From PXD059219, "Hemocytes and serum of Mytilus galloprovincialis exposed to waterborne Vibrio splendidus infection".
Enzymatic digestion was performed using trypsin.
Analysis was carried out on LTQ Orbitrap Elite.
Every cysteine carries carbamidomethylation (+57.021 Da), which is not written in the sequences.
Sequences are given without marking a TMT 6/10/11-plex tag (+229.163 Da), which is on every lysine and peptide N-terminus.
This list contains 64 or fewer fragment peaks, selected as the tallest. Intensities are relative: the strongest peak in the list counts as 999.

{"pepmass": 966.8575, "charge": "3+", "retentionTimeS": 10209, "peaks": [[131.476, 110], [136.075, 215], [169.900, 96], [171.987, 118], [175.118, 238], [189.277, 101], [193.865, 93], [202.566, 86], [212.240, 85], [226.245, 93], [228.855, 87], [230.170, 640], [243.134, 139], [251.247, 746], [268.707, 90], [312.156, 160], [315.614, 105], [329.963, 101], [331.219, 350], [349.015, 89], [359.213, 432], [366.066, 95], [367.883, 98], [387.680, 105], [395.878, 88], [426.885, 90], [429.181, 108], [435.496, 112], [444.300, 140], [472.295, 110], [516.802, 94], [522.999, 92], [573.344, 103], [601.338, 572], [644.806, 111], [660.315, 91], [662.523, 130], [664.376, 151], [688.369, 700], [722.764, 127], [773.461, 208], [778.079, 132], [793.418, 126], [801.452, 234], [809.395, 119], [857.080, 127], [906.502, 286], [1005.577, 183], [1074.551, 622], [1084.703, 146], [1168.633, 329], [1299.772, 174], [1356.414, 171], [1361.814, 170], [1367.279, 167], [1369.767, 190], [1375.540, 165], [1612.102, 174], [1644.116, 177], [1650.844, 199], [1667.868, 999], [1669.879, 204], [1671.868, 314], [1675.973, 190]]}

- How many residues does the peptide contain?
  Its length is 21 residues.

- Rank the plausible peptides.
  ELESIASDPSDKYVLEVLNYR
How sure: 99%

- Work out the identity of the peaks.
  688.37 [b4] | 230.17 [cleaved tag] | 1074.55 [b8] | 601.34 [b3] | 359.21 [b1] | 331.22 [a1] | 1168.63 [y9] | 906.50 [y7] | 175.12 [y1] | 801.45 [b5] | 136.08 [Y immonium] | 773.46 [a5] | 1005.58 [y8] | 664.38 [y5] | 444.30 [a2] | 793.42 [y6] | 472.30 [b2] | 573.34 [a3]